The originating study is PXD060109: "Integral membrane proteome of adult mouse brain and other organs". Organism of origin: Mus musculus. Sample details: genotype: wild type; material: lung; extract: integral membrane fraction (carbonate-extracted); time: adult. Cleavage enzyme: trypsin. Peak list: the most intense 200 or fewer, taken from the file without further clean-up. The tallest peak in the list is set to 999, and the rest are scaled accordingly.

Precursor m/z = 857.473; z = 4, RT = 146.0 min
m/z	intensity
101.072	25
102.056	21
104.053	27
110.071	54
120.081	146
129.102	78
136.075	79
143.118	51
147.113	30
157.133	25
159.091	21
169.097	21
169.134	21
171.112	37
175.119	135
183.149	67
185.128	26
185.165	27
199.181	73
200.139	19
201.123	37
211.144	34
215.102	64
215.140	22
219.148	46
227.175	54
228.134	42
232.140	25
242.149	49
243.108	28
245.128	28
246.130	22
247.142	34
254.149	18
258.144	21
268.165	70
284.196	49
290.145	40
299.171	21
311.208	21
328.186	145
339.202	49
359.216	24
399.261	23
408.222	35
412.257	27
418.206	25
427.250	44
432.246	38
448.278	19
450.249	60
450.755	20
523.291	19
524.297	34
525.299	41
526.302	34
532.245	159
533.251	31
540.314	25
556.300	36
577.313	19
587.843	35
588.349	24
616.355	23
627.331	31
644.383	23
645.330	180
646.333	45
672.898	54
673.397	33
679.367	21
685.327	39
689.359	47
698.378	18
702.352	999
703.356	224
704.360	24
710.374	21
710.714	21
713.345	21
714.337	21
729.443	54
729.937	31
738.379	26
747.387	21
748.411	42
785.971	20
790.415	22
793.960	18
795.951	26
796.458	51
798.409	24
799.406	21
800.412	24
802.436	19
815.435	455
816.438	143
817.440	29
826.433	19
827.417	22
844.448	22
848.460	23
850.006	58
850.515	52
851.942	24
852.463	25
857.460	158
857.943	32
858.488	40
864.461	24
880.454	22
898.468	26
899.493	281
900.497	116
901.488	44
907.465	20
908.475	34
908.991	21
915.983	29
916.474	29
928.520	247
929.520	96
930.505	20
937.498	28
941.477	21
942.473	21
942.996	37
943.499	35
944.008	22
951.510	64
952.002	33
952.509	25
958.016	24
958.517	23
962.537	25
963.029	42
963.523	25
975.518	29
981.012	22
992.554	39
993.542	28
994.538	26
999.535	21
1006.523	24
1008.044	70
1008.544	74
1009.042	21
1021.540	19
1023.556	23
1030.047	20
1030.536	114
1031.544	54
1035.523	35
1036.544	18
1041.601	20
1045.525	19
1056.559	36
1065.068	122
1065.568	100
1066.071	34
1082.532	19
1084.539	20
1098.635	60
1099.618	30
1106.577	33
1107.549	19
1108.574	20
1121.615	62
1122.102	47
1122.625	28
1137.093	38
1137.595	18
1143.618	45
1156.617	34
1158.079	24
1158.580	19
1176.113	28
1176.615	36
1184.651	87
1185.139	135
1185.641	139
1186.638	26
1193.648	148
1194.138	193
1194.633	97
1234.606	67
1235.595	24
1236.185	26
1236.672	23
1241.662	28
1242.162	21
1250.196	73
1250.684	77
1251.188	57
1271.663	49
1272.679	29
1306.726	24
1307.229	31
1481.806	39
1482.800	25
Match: VDLVEAAEAHAQKLNQLAINLSGIILGINQDR - 99%
Mods: none | Bond coverage: 24 of 31 | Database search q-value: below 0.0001 | Observed mass: 3425.863 Da | Order not fixed by the main ion series: V1-D2, A9-H10, A11-Q12, K13-L17
Assignments:
mz,ion
702.352,y6
815.435,y7
928.520,y8
703.356,y6 13C
645.330,y5
532.245,y4
1193.648,b23 2+
328.186,b3
816.438,y7 13C
175.119,y1
1065.068,b20 2+
1065.568,b20 2+ 13C
929.520,y8 13C
1184.651,b23-H2O 2+
1008.544,b19 2+ 13C
1250.196,b24 2+
199.181,internal II-CO
1008.044,b19 2+
1234.606,b12
215.102,b2
951.510,b18 2+
1121.615,b21 2+
1098.635,y10
110.071,imm H
227.175,internal II
143.118,internal GI-CO
284.196,internal GII
242.149,internal QL
646.333,y5 13C
427.250,b4
228.134,internal LN
290.145,y2
685.327,y6-NH3
171.112,internal GI
942.996,b18-NH3 2+
201.123,internal LS
1056.559,b20-NH3 2+
556.300,b5
408.222,y7 2+
943.499,b18-NH3 2+ 13C
1035.523,b10
1066.071,b20 2+ 13C2
1156.617,b22-NH3 2+
533.251,y4 13C
1307.229,b25 2+ 13C
627.331,b6
817.440,y7 13C2
915.983,b17 2+
1241.662,b24-NH3 2+
243.108,internal NQ
412.257,internal LAIN
185.128,internal LA
157.133,internal LA-CO
101.072,imm Q
418.206,y3
798.409,y7-NH3
1306.726,b25 2+
704.360,y6 13C2
399.261,a4
827.417,b8
880.454,b9-H2O
944.008,b18-NH3 2+ 13C2
102.056,imm E
999.535,b19-NH3 2+
258.144,internal LSG
799.406,y7-NH3 13C
1009.042,b19 2+ 13C2
710.714,b20 3+ 13C
1242.162,b24-NH3 2+ 13C
710.374,b20 3+
299.171,internal AIN
907.465,b17-NH3 2+
1041.601,y9
200.139,internal LN-CO
698.378,b7